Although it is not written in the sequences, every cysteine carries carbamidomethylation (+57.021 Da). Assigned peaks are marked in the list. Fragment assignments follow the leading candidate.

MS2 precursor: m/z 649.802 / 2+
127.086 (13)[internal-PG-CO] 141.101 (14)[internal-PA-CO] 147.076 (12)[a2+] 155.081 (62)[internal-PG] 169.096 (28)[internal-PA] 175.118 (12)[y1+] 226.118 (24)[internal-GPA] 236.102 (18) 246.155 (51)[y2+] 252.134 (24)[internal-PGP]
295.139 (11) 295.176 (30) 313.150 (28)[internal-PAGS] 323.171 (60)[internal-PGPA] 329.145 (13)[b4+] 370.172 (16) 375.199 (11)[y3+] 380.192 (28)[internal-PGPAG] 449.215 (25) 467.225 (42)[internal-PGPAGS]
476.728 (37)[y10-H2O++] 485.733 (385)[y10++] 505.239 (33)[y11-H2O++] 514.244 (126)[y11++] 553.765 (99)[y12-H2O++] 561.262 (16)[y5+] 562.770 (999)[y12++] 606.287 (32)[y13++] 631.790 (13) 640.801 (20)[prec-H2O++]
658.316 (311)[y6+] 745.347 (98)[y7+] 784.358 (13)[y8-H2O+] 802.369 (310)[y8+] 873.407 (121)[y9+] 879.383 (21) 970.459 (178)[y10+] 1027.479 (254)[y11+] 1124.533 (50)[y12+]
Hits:
#1 SSPGPAGSPGEEAR, probability 0.99
PTMs: none | Elemental formula: C52H83N17O22 | Monoisotopic mass: 1297.5899 Da | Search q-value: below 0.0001

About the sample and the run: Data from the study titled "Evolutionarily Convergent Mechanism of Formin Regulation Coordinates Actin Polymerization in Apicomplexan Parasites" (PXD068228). Source species: Toxoplasma gondii ME49. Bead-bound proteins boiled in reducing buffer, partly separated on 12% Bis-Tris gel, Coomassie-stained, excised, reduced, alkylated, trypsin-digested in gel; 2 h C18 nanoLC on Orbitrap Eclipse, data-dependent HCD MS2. Conditions of this sample: strain: ME49; extract: in-gel tryptic digest. Proteins were cut into peptides with trypsin. Mass spectrometer: Orbitrap Eclipse.